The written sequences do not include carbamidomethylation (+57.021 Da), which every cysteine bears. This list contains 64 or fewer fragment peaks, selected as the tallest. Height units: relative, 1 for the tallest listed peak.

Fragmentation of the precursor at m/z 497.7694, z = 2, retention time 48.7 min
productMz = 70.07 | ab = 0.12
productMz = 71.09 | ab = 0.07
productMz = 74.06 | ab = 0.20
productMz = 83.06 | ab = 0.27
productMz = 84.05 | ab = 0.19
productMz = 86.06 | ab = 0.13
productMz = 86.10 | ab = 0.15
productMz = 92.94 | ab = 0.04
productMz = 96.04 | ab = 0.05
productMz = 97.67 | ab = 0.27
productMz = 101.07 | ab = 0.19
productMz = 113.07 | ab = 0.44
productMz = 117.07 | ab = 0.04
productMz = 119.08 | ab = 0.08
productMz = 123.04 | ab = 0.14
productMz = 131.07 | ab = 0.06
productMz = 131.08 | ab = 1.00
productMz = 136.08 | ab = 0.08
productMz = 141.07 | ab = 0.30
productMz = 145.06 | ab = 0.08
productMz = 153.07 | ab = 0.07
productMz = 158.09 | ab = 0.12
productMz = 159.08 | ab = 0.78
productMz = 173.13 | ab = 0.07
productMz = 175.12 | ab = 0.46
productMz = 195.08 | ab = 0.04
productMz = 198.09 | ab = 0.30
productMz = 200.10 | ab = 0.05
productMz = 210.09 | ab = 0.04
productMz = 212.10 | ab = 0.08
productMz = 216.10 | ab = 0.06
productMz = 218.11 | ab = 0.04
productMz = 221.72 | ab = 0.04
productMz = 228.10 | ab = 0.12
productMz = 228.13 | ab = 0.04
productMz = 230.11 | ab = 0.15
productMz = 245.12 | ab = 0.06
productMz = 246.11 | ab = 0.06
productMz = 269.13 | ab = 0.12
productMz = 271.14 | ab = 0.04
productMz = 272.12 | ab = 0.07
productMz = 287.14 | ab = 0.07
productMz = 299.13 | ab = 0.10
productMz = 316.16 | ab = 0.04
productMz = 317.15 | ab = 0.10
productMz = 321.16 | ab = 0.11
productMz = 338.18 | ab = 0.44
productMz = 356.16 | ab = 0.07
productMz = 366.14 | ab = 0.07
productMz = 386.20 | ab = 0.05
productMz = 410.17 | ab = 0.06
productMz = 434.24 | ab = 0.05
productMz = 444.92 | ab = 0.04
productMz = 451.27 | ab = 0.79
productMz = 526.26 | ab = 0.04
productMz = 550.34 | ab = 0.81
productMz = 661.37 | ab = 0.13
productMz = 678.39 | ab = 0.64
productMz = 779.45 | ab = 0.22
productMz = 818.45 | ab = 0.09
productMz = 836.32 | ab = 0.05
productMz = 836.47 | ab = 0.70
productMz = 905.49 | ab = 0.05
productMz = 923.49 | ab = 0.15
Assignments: y1 +R at 175.12, y2 +Y at 338.18, y3 +L at 451.27, y4 +V at 550.34, y5 +Q at 678.39, y6 +T at 779.45, y7 +G at 836.47, y8 +S at 923.49, b2 +AS at 159.08, b3 +G at 216.10, b4 +T at 317.15, y1-NH3 at 158.09, y2-NH3 at 321.16, y3-NH3 at 434.24, y5-NH3 at 661.37, y7-H2O at 818.45, y8-H2O at 905.49, b2-H2O at 141.07, b3-H2O at 198.09, b4-H2O at 299.13, b6-H2O at 526.26, a2 at 131.08, int. SG-CO at 117.07, int. SG at 145.06, int. TQ-H2O at 212.10, int. SGT-H2O at 228.10, int. QV at 228.13, int. TQ at 230.11, int. SGT at 246.11, int. GTQ-H2O at 269.13, int. GTQ at 287.14, int. GTQV at 386.20, imm. T at 74.06, imm. Q-NH3 at 84.05, imm. L/I at 86.10, imm. Q at 101.07, imm. Y at 136.08
Peptide call: ASGTQVLYR
How sure: 0.99
Modifications: none
Calculated monoisotopic mass: 993.5243 Da
Precursor error: -0.1 ppm
Matched intensity: 78%
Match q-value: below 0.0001
Species: Leishmania tarentolae

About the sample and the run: Species listed for the study: Leishmania tarentolae and Trypanosoma cruzi cruzi. Digestion enzyme: trypsin. Instrument and fragmentation method: Q Exactive, HCD.